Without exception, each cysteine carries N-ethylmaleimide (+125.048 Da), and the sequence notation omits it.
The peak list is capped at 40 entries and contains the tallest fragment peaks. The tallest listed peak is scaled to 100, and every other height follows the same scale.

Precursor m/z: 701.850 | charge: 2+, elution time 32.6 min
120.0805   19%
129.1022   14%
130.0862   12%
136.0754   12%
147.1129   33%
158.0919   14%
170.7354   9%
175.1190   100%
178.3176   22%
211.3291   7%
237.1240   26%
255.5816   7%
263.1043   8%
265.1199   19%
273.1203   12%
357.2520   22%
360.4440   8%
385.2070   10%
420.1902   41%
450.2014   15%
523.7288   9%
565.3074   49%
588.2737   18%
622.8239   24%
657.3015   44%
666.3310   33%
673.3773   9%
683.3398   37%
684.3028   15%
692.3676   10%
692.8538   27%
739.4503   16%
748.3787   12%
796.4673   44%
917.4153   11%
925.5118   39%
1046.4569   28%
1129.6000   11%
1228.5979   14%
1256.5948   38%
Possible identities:
- ASDGFEGPREPIK	0.60
- ASDGFEGPREPLK	0.35
I/L variants: identical fragment masses.
Peak labels, assuming the first:
immonium F	120.0805
y1-H2O	129.1022
y1-NH3	130.0862
y1	147.1129
y3	357.2520
b9-H2O²⁺	450.2014
b10²⁺	523.7288
y10²⁺	565.3074
y11²⁺	622.8239
y12²⁺	666.3310
prec-H2O²⁺	692.8538
y6	739.4503
y7	796.4673
b9	917.4153
y8	925.5118
b10	1046.4569
y10	1129.6000
a12	1228.5979
b12	1256.5948

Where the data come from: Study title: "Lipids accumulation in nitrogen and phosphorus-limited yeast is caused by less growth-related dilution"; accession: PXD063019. Species listed for the study: Yarrowia lipolytica and Rhodotorula toruloides. Experimental condition: strain: IFO0880; material: cells; method: label-free data-dependent acquisition, Orbitrap Fusion Lumos. The proteins were cleaved with trypsin. Fragmentation by HCD.